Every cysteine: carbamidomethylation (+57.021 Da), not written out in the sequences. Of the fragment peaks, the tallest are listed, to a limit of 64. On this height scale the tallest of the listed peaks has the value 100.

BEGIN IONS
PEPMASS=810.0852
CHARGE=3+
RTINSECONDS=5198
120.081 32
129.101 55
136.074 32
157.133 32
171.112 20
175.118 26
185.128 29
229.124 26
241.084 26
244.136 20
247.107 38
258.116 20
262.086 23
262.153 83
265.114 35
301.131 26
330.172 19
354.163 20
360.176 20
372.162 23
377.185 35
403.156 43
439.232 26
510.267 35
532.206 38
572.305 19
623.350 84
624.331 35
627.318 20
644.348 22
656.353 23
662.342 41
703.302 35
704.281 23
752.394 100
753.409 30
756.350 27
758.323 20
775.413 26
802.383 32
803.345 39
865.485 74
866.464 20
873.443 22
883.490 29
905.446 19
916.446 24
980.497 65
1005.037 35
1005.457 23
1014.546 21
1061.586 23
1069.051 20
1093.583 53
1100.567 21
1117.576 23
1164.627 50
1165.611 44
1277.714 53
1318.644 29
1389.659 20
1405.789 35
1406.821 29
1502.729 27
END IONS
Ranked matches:
1) EYQELM[Oxidation]NVKLALDIEIATYR, high, 99%
Modified residues: oxidation on M6
Formula: C108H174N26O35S
Intensity explained: 38%
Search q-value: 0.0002
Measured neutral mass: 2427.234 Da
Peaks accounted for: y1 175.118, y3 439.232, y4 510.267, y5 623.350, y6 752.394, y7 865.485, y8 980.497, y9 1093.583, y10 1164.627, y11 1277.714, y12 1405.789, y15(2+) 883.490, b3-H2O 403.156, b4-H2O 532.206, b11-NH3 1318.644, a2 265.114, Imm-Y 136.074

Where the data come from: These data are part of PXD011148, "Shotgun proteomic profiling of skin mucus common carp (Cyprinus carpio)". This sample is of Cyprinus carpio origin. Mucus solubilized in urea/thiourea/CHAPS lysis buffer, sonicated; 1D SDS-PAGE, silver staining, in-gel trypsin digestion; nano-LC on a 25 cm PepMap C18 column, TripleTOF 5600+ with IDA library runs and SWATH quantification. The sample: material: skin mucus; treatment: Ichthyophthirius multifiliis exposure by cohabitation; time: 1 day post-exposure; group: exposed 1 day. The digestion used trypsin. The data come from TripleTOF 5600.